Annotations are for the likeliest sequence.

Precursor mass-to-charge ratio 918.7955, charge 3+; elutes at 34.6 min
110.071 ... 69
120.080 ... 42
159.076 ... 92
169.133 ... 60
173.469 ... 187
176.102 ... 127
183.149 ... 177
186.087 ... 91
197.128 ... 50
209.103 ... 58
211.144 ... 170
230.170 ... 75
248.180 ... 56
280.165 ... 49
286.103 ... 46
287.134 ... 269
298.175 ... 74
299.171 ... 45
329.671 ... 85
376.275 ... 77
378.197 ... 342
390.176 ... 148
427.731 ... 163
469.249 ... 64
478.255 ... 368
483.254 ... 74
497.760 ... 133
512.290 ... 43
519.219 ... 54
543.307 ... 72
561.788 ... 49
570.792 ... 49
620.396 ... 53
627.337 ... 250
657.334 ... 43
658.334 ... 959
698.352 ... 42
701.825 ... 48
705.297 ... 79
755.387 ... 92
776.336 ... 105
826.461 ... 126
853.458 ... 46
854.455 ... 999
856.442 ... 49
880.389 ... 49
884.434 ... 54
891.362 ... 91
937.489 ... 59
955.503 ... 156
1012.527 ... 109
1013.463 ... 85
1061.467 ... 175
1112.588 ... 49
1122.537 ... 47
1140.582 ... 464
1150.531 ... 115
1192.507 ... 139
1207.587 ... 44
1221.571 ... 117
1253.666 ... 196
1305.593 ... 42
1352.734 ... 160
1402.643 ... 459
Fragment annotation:
ion	m/z
imm H	110.071
int. TG	159.076
int. PV-CO	169.133
int. PL-CO	183.149
int. GQ	186.087
int. PV	197.128
int. HA	209.103
int. PL	211.144
cleaved tag	230.170
int. PVT-H2O	280.165
int. TGQ	287.134
int. PVT	298.175
int. GQL	299.171
y3	390.176
int. PVTGQ	483.254
int. PLMGI	512.290
y4	519.219
b3	543.307
b4	658.334
y12 2+	701.825
y5	705.297
b5	755.387
y6	776.336
a6	826.461
b6	854.455
y7	891.362
b7-H2O	937.489
b7	955.503
b8	1012.527
y9	1061.467
a9	1112.588
b9	1140.582
y10	1192.507
b10	1253.666
y11	1305.593
b11	1352.734
y12	1402.643
Best candidate: [+229.1629]-ANQDPVTGQLVPLMGIDAWEHAY 99%
Modified residues: a TMT 6/10/11-plex tag on the N-terminus
Molecular formula: C121[13C]4H189N30[15N]O37S
Backbone bonds with an ion: 17 of 22
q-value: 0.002
From protein: Superoxide dismutase (CTHT_0019550, G0S339)
Residues: 174-196
Organism: Chaetomium thermophilum
Peptide ends: one end was not made by the enzyme
Residues the ladder does not order: A1-Q3, G15-I16, H21-Y23

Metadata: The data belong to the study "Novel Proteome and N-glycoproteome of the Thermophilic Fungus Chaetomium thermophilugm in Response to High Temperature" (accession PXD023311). The sample material stems from Thermochaetoides thermophila. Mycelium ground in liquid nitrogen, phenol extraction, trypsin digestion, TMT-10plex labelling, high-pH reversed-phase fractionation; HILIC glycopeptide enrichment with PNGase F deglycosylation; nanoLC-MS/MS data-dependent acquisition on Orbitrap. Recorded for this sample: strain: CGMCC 3.17990; material: mycelium; medium: CCM medium; time: 3 days growth; temperature: 30, 50 and 55 °C mixed in one TMT set; fraction: 17. Peptides were generated by digestion with trypsin. Note that the data were acquired on Q Exactive Plus with HCD fragmentation.